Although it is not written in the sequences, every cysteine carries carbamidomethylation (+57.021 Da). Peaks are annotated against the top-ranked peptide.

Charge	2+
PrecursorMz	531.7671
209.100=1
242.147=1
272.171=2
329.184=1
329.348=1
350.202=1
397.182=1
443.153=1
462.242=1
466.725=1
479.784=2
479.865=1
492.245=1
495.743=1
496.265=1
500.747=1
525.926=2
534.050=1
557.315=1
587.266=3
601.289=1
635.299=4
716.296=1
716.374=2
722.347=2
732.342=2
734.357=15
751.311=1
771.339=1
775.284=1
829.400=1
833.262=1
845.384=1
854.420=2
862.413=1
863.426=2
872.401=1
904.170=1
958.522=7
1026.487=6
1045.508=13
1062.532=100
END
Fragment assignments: 734.357 = y6, 862.413 = y7 +Q, 329.184 = b2 +K(+72.02)Q, 587.266 = b4 +EE, 716.296 = b5 +E, 829.400 = b6 +L, 845.384 = y7-NH3, 1062.532 = prec
Top hit: K(+72.02)QEEELSK
Probability correct: 40%
Other possibilities: none close
Neutral mass: 1061.520 Da

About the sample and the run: The biological source of the sample is Mus musculus. Conditions of this sample: material: kidney. The protease used was trypsin. Instrument: timsTOF Pro. Fragments with a clear isotope pattern were recalculated as singly charged ions.